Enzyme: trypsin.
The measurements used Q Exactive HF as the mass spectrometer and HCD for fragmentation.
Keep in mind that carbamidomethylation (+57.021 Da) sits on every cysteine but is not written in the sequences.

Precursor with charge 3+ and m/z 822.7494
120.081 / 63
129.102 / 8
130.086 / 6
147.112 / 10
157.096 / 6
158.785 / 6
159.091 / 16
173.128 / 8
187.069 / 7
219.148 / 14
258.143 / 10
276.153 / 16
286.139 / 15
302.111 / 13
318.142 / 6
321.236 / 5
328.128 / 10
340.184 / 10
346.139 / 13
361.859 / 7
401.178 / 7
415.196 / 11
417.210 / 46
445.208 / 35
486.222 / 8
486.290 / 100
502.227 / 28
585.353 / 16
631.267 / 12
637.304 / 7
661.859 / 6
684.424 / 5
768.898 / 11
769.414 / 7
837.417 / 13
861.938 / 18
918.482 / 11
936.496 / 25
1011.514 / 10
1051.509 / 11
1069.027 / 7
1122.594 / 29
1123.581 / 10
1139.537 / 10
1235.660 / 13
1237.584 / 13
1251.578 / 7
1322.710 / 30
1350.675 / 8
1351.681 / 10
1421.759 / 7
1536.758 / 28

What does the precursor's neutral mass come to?
The neutral mass is 2465.226 Da, from (m/z − 1.00728) × 3.

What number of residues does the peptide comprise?
21 residues long.

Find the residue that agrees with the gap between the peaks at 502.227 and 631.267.
Taking the difference yields 129.040, in agreement with glutamate (E), residue mass 129.043.

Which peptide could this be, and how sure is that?
[Gln->pyro-Glu]-QSFVGEIWDVSLWDHVVPLEK
Match probability: 99%
Also possible: none

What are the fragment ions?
{"120.08": "immonium F", "129.10": "y(1)-H2O", "130.09": "y(1)-NH3", "147.11": "y(1)", "157.10": "int(VG)", "159.09": "immonium W", "187.07": "int(GE)", "258.14": "y(2)-H2O", "276.15": "y(2)", "286.14": "int(VGE)", "302.11": "int(WD)", "318.14": "a(3)", "328.13": "b(3)-H2O", "340.18": "int(PLE)", "346.14": "b(3)", "401.18": "int(WDV)", "415.20": "int(IWD)", "417.21": "a(4)", "445.21": "b(4)", "486.29": "y(4)", "502.23": "b(5)", "585.35": "y(5)", "631.27": "b(6)", "661.86": "y(11)^2", "684.42": "y(6)", "768.90": "y(13)^2", "861.94": "y(14)^2", "918.48": "y(15)^2", "936.50": "y(8)", "1011.51": "y(17)^2", "1122.59": "y(9)", "1235.66": "y(10)", "1322.71": "y(11)", "1421.76": "y(12)"}

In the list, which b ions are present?
b3, b4, b5 and b6.